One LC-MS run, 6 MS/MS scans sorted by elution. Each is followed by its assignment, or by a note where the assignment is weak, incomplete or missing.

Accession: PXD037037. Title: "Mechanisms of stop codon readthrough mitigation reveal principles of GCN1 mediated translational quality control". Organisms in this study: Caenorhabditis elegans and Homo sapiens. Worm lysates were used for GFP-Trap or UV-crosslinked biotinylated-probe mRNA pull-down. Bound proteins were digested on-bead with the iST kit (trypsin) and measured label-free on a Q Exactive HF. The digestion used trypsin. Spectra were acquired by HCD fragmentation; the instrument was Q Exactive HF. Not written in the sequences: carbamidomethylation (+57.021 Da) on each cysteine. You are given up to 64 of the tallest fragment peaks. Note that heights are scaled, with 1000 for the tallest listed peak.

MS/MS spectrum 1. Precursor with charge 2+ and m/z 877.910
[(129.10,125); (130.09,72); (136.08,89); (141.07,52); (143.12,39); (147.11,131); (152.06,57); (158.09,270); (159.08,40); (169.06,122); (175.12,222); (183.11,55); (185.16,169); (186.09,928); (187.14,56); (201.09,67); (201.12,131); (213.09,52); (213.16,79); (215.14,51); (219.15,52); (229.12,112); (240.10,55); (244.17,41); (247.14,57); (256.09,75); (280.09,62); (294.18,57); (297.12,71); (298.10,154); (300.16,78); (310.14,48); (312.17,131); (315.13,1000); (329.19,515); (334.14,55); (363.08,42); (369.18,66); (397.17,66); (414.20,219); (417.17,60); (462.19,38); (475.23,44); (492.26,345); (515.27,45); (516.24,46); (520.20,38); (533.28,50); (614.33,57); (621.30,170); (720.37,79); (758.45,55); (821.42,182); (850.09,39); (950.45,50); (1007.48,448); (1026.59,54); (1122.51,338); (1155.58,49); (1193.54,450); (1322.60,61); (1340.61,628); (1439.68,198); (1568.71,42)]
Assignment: no peptide assigned
Measured neutral mass: 1753.805 Da

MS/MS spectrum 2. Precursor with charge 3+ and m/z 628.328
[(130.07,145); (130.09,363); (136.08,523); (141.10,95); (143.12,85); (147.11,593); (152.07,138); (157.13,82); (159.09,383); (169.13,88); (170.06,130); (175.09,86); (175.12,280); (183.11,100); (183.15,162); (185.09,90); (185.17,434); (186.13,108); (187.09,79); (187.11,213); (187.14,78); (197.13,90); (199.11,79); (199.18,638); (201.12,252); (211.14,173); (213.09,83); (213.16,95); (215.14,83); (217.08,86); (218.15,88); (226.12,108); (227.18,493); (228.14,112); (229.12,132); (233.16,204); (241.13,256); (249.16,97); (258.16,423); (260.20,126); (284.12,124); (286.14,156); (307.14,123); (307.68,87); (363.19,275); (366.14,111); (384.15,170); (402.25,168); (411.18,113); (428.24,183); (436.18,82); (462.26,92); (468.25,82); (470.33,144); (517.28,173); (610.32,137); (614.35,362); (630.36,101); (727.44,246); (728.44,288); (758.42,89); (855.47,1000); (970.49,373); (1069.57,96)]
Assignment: no reliable match
Measured neutral mass: 1881.962 Da

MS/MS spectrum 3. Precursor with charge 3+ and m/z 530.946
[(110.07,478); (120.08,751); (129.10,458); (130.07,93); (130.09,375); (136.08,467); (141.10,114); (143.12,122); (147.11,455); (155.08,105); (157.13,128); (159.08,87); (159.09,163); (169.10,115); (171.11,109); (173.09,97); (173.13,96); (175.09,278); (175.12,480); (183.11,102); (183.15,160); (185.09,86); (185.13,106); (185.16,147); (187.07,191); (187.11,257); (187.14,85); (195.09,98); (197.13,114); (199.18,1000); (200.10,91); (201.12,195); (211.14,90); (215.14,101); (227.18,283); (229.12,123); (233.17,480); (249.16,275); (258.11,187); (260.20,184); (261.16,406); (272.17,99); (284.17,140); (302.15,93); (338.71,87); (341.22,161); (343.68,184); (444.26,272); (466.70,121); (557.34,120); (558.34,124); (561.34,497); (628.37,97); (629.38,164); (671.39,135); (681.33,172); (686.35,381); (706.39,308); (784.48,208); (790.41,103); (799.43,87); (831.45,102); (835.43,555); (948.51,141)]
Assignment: none found
Measured neutral mass: 1589.816 Da

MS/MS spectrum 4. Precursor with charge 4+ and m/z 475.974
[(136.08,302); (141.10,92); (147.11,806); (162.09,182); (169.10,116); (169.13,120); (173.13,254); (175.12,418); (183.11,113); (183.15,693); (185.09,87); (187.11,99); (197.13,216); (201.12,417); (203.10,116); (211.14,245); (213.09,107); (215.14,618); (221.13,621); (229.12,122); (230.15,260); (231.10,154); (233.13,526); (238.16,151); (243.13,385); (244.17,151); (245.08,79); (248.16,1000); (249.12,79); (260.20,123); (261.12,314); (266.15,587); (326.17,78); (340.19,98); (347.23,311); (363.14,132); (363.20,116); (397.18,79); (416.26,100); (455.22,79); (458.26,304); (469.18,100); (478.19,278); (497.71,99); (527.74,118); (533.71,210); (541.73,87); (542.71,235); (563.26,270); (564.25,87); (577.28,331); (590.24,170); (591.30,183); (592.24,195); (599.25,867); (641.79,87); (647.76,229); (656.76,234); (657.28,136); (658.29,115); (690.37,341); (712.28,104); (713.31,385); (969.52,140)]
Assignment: none found
Measured neutral mass: 1899.867 Da

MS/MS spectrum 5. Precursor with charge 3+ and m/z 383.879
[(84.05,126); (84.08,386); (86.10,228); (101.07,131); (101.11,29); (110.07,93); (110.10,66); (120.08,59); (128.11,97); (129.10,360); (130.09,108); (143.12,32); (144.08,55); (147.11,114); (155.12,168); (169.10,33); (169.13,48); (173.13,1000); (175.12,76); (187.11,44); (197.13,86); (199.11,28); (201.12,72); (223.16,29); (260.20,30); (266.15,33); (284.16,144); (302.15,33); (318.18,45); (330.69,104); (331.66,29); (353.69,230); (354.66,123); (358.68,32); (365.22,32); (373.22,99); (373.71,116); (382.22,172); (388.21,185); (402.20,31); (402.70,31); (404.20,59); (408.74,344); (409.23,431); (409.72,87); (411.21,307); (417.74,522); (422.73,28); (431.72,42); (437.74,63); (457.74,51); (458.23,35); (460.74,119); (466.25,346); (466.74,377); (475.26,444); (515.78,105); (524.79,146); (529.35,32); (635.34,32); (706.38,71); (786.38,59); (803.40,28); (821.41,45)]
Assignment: KEEKNSSSLK
Probability correct: 30%
Other possibilities: none in contention
Measured neutral mass: 1148.615 Da
Peaks accounted for: imm. E-H2O = 84.05, imm. K-NH3 = 84.08, imm. L/I = 86.10, a1 = 101.11, y1-H2O = 129.10, y1-NH3 = 130.09, y1 = 147.11, y2 = 260.20, y6++ = 318.18, b6++ = 358.68, y7-H2O++ = 373.22, y7-NH3++ = 373.71, y7++ = 382.22, b7++ = 402.20, y8-H2O++ = 437.74, y6 = 635.34, b7-NH3 = 786.38, b7 = 803.40

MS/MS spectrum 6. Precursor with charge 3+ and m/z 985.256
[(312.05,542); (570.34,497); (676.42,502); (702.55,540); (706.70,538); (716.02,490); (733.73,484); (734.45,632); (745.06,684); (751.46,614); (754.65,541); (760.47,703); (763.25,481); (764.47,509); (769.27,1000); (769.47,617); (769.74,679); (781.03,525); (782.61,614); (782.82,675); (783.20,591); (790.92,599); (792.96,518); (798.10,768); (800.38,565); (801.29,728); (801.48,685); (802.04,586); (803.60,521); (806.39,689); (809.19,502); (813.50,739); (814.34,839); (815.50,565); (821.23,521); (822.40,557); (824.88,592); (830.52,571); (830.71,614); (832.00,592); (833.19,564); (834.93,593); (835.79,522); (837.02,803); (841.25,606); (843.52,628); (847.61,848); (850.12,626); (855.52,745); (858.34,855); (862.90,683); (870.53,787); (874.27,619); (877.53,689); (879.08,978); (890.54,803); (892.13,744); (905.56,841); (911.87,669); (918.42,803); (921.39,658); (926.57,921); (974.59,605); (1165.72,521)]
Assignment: unidentified
Measured neutral mass: 2952.746 Da